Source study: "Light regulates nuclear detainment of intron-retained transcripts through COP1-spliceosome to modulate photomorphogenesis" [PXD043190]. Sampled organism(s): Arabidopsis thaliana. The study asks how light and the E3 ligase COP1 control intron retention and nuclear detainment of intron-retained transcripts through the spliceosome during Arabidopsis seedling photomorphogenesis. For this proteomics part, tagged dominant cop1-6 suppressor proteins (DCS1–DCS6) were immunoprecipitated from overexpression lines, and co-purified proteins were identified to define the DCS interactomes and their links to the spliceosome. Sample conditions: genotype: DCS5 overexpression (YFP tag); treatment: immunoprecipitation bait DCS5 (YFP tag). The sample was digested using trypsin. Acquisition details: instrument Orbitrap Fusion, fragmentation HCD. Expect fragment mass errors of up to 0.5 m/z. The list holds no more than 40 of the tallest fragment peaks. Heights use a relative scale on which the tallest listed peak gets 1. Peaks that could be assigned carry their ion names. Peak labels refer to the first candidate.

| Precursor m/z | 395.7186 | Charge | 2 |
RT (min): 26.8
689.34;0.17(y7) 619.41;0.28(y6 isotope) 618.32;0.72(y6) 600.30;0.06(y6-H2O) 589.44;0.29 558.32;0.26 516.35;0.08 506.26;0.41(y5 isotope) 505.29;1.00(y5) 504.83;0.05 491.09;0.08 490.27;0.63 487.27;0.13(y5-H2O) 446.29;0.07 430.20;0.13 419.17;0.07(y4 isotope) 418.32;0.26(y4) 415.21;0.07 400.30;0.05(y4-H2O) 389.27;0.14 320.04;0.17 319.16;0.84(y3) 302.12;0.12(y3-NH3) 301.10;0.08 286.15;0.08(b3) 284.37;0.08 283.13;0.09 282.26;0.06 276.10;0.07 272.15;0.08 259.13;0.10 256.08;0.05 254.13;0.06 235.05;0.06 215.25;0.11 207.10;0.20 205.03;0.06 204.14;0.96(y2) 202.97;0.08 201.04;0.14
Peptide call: TAISVDGK
Probability correct: 99%
Explained intensity: 61%
Bond coverage: 6 of 7
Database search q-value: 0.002
Neutral mass: 789.423 Da
Termini: one end was not made by the enzyme
Residues the ladder does not order: G7-K8